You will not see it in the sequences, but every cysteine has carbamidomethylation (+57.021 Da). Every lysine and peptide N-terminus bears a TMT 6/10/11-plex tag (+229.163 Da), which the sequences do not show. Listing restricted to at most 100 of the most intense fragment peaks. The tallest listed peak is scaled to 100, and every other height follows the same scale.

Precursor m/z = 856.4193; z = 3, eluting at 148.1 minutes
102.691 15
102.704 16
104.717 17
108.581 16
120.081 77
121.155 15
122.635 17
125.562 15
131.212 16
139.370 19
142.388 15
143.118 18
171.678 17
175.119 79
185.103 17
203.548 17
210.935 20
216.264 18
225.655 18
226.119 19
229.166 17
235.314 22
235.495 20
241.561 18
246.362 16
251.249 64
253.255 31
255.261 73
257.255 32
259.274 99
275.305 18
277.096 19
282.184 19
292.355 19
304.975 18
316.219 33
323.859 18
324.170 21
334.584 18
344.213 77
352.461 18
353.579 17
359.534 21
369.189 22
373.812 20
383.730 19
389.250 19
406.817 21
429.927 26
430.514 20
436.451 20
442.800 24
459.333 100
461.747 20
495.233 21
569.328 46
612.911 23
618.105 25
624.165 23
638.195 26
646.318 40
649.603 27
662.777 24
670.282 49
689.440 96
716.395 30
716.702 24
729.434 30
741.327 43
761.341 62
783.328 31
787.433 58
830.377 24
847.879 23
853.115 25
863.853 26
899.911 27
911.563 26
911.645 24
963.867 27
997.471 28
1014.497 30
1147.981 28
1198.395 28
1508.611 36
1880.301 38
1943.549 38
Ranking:
1. NPAGFAFVEFEDPRDADDAVR (prob. 90%)
Matched intensity: 25%
Protein's organism: Mytilus galloprovincialis
Order taken from the database: P2-G4, F7-D12, P13-R14, A16-V20
Explained peaks: 175.119 -> y1, 344.213 -> b1, 120.081 -> F immonium, 761.341 -> y7, 787.433 -> b6, 670.282 -> int(PRDADD), 569.328 -> b4, 646.318 -> y6, 316.219 -> a1, 716.395 -> b5, 1014.497 -> y9, 997.471 -> y9-NH3, 369.189 -> int(DPR), 226.119 -> int(PAG)

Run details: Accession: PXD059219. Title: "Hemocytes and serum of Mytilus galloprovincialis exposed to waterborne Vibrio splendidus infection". Biological source: Mytilus galloprovincialis. The sample: run type: fraction series; material: hemocytes; tmt mix: 5 control and 5 Vibrio splendidus infected pools; fraction: high pH fraction 4. The sample was digested using trypsin. Tandem mass spectra were obtained on LTQ Orbitrap Elite.